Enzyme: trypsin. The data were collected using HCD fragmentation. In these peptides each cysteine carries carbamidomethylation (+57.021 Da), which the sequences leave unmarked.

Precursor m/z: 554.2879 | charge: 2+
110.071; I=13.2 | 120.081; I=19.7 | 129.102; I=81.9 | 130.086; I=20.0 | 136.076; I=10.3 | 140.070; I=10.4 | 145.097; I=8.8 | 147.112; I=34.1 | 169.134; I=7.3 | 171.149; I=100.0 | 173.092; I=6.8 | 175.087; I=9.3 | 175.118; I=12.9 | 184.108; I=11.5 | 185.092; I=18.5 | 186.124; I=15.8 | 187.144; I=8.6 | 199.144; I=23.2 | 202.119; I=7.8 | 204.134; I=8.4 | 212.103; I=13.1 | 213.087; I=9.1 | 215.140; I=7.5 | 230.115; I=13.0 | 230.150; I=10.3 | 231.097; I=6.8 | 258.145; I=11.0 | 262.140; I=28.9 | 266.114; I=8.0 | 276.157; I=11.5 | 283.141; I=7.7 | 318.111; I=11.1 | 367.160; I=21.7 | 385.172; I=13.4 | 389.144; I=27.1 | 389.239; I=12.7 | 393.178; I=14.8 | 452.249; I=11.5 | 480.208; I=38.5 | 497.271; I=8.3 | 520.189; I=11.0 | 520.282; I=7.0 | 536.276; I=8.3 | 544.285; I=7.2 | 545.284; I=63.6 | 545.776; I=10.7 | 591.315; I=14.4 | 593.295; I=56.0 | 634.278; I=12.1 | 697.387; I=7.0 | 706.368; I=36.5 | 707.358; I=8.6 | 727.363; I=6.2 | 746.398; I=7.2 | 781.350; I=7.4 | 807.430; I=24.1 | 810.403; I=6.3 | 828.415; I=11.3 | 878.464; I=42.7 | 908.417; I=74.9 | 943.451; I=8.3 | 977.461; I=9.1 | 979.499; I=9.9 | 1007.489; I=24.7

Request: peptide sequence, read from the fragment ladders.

Precursor (2+) at m/z 554.2879: neutral mass 1106.561 Da.

y series, C-terminal residue first, counted from water plus a proton (19.018):
y1 147.112: +128.094 = K
y2 262.140: +115.028 = D
y3 393.178: +131.038 = M
y4 480.208: +87.030 = S
y5 593.295: +113.087 = L/I
y6 706.368: +113.073 = L/I
y7 807.430: +101.062 = T
y8 878.464: +71.034 = A
y9 979.499: +101.035 = T
Remaining mass between the last y ion and MH+: 128.07 = Q

The peptide assignment is QTATILSMDK, for which the calculated mass is 1106.564 Da. Caveat: nothing in these steps tells L from I.

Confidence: 0.99
Marked peaks: {"147.112": "y1 +K", "262.140": "y2 +D", "393.178": "y3 +M", "480.208": "y4 +S", "593.295": "y5 +L", "706.368": "y6 +I", "807.430": "y7 +T", "878.464": "y8 +A", "979.499": "y9 +T", "230.115": "b2 +QT", "129.102": "y1-H2O", "130.086": "y1-NH3", "212.103": "b2-H2O", "213.087": "b2-NH3", "283.141": "b3-H2O", "385.172": "b4-NH3", "497.271": "b5-H2O", "697.387": "b7-H2O", "828.415": "b8-H2O", "943.451": "b9-H2O", "202.119": "a2", "545.284": "p-H2O²⁺", "545.776": "p-NH3²⁺", "145.097": "int(TA-CO)", "173.092": "int(TA)", "187.144": "int(TI-CO)", "215.140": "int(TI)"}